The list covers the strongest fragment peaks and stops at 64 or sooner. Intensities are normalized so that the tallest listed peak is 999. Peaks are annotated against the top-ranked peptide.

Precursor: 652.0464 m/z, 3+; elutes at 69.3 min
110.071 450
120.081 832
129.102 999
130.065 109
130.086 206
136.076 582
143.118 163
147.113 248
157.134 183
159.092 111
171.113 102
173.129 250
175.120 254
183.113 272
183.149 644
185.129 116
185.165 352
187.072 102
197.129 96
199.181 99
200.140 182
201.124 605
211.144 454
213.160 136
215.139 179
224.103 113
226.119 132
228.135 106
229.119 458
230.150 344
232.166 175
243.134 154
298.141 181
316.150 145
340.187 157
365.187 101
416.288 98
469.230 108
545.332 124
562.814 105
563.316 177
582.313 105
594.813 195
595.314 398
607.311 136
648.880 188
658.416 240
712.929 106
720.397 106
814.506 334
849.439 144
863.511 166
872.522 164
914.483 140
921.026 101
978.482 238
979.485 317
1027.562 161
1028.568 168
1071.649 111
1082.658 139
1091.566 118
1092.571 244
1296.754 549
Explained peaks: nothing assigned
Top candidate: unknown

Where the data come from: Enzymatic digestion was performed using trypsin. The instrument in this experiment was Orbitrap Exploris 480; ions were fragmented by HCD.